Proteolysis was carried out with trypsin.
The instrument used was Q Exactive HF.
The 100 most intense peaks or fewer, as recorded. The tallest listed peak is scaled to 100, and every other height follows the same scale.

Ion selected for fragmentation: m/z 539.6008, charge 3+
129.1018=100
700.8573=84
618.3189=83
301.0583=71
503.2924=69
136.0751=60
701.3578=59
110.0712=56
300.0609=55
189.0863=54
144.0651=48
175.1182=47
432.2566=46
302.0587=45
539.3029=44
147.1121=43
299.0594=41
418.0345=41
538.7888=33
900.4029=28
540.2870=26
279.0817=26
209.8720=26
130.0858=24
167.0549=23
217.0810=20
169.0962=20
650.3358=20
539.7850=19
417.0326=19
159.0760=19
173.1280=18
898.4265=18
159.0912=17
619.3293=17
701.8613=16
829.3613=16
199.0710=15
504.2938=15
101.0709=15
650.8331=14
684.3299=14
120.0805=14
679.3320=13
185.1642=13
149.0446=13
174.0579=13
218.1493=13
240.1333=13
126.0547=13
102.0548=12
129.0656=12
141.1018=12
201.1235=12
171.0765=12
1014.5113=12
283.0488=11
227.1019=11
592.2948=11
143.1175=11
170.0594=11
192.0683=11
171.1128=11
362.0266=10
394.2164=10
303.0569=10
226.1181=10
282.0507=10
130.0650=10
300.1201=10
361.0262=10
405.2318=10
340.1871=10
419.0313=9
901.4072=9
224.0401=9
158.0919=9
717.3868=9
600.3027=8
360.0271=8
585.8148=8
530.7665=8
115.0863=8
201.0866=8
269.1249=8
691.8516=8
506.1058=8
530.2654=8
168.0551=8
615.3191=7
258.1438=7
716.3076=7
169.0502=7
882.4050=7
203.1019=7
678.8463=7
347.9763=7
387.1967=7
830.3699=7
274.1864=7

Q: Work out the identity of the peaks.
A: 175.1182: y1, 274.1864: y2, 432.2566: y4, 503.2924: y5, 618.3189: y6, 717.3868: y7, 1014.5113: y10, 585.8148: y11++, 650.3358: y12++, 700.8573: y13++, 217.0810: b2, 829.3613: b7, 900.4029: b8, 158.0919: y1-NH3, 600.3027: y6-H2O, 691.8516: y13-H2O++, 199.0710: b2-H2O, 300.1201: b3-H2O, 189.0863: a2, 240.1333: internal GTV-H2O, 258.1438: internal GTV, 387.1967: internal TER, 102.0548: immonium E, 504.2938: y5 isotope, 650.8331: y12++ isotope, 701.3578: y13++ isotope, 701.8613: y13++ 2nd isotope, 830.3699: b7 isotope, 901.4072: b8 isotope

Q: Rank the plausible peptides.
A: DTTERPEAVDAGTVR
Assignment confidence: 99%

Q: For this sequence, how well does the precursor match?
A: Computed m/z 539.6007, giving +0.2 ppm error.